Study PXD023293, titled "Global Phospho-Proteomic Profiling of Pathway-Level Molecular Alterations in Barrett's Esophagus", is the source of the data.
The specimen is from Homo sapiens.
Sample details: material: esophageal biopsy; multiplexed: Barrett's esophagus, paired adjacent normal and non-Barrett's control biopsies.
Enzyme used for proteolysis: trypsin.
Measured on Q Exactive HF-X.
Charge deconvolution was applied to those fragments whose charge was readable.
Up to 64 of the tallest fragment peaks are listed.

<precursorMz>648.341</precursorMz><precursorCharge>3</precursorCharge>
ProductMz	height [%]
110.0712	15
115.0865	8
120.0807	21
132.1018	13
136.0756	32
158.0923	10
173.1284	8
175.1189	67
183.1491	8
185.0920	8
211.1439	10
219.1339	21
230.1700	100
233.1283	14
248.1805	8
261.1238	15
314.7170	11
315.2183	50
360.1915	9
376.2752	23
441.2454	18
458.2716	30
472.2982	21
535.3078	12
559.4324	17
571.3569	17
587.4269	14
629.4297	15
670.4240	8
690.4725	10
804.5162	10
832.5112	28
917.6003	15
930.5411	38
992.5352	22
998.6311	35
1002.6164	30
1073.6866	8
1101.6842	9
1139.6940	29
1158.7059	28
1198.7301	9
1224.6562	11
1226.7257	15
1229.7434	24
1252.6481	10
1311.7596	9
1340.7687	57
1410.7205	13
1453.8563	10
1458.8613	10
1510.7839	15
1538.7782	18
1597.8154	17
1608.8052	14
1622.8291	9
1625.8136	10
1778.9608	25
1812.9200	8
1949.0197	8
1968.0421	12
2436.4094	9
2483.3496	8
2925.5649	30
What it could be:
  [TMT6plex]-AVTGYRDPYTGQSVSL (80%)
Measured neutral mass: 1942.001 Da
Peak identities:
m/z 132.1018: y1+
m/z 219.1339: y2+
m/z 992.5352: b7+
m/z 1252.6481: b9+
m/z 1410.7205: b11+
m/z 1538.7782: b12+
m/z 1625.8136: b13+
m/z 1224.6562: a9+
m/z 1510.7839: a12+
m/z 1597.8154: a13+
m/z 136.0756: Y immonium
m/z 230.1700: cleaved tag